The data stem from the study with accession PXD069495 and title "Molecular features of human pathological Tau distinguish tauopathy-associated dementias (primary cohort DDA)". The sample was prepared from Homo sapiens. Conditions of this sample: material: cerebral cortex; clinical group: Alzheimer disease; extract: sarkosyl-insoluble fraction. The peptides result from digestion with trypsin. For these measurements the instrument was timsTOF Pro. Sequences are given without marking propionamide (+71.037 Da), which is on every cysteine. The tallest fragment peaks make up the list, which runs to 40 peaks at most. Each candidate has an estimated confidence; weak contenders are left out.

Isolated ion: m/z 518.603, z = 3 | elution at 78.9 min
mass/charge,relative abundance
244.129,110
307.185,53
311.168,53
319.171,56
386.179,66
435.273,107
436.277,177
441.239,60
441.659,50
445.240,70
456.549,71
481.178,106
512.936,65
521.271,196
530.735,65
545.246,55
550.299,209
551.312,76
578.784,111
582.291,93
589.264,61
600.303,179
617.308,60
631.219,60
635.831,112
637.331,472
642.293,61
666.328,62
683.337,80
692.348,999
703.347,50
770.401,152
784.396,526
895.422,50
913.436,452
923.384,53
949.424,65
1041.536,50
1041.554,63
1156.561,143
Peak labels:
y(3) +IFR: 435.27
y(4) +D: 550.30
y(5) +S: 637.33
y(5)^2: 319.17
y(6) +F: 784.40
y(7) +E: 913.44
y(8) +K: 1041.54
y(8)^2: 521.27
y(9) +D: 1156.56
y(9)^2: 578.78
y(12)^2 +GGL: 692.35
b(8): 770.40
y(7)-H2O: 895.42
y(12)-H2O^2: 683.34
int(DK): 244.13
Peptide call: GIGGLDKEFSDIFR
Confidence: 0.99
Share of listed intensity explained: 66% | Bond coverage: 8 of 13 | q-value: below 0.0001 | Specificity: one end was not made by the enzyme | Residues the ladder does not order: G1-I2, G3-L5, I12-R14